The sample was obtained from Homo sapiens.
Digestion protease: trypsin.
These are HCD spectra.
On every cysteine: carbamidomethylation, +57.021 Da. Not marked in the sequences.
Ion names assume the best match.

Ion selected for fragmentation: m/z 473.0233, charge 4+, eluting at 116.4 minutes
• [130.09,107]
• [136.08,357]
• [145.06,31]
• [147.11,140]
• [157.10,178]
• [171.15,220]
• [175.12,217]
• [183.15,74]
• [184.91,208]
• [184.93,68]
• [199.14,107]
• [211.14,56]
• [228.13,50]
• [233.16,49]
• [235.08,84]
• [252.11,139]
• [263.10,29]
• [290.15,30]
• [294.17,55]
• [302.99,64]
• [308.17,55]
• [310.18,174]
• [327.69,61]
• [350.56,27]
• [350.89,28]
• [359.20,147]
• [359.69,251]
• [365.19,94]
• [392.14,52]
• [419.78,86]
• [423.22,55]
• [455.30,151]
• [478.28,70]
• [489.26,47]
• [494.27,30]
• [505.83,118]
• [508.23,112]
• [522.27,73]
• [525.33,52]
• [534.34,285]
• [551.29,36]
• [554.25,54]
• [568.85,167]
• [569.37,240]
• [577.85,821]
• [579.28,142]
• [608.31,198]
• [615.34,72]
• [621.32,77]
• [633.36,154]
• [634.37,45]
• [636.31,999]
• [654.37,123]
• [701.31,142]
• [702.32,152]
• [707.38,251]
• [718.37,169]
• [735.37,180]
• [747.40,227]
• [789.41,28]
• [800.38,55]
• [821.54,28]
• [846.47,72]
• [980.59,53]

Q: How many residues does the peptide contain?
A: Residues: 18.

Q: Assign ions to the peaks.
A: y1 +R (175.12), y5 (569.37), y7^2 +IR (419.78), y8^2 +A (455.30), y9^2 +T (505.83), y10^2 +G (534.34), y11^2 +S (577.85), b3 +RTT (359.20), b4 +Y (522.27), b5 +G (579.28), b5^2 (290.15), b6 +G (636.31), b7 +V (735.37), y7-17 (821.54), y10-18^2 (525.33), y11-18^2 (568.85), a4 (494.27), a5 (551.29), a6 (608.31), a7 (707.38), SG internal (145.06), GV internal (157.10), PI-28 internal (183.15), PI internal (211.14), immonium Y (136.08)

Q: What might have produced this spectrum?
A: {"RTTYGGVSGTAIRPIALR": 0.99}
Further peaks fit a co-eluting peptide: NHLLHVFDEYK, charge 3, m/z 472.24; its peaks: y1 (147.11), b2 (252.11), y2 (310.18), b3 (365.19), b4 (478.28), y4 (554.25), b5 (615.34), y5 (701.31), y6 (800.38)